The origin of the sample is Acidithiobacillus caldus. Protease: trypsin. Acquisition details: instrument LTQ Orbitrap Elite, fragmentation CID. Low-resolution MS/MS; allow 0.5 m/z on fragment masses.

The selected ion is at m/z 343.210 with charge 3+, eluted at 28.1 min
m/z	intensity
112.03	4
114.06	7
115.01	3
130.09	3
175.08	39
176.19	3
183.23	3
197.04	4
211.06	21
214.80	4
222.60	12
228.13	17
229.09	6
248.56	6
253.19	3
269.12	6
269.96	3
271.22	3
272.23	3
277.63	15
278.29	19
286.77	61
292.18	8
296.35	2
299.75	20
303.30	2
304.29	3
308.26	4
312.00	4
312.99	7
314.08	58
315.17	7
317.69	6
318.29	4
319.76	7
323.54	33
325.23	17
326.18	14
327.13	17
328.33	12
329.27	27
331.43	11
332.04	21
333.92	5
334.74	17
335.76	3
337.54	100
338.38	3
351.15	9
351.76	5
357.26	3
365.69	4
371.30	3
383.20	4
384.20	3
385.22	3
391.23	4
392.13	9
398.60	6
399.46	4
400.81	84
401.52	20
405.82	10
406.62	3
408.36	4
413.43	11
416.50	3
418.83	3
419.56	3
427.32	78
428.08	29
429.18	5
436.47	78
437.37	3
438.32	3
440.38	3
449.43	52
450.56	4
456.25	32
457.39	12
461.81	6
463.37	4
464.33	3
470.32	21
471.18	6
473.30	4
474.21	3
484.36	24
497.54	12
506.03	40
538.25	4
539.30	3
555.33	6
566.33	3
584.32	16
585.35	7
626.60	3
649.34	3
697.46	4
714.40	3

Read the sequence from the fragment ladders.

At charge 3+, a precursor m/z of 343.210 gives a neutral mass of 1026.608 Da.

Stepping through the b ions from the N-terminus, beginning from a proton (1.007):
b2 228.13: +227.12 = tentatively A + R, or K/Q + V, or L/I + N, order unknown
b3 327.13: +99.00 = V
b4 456.25: +129.12 = E
b5 584.32: +128.07 = K/Q
b6 697.46: +113.14 = L/I
From the last b ion to the whole peptide (MH+, less water): 312.14 = a gap consistent with R + R

Partial sequence: [227.12 Da]VE(K/Q)L[312.14 Da]. I and L are not distinguished.

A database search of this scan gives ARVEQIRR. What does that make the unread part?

227.12 = AR (calculated 227.138)
312.14 = RR (calculated 312.202)
Whole peptide: calculated 1026.605 Da, measured 1026.608.

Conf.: 0.99
Annotation:
ion	m/z
y1	175.08
b2-17	211.06
y3^2+	222.60
b2	228.13
y4^2+	286.77
b3	327.13
parent-18^3+	337.54
y5^2+	351.15
y6^2+	400.81
b7^2+	427.32
b4	456.25
b4 isotope	457.39
b5	584.32
b5 isotope	585.35
b6	697.46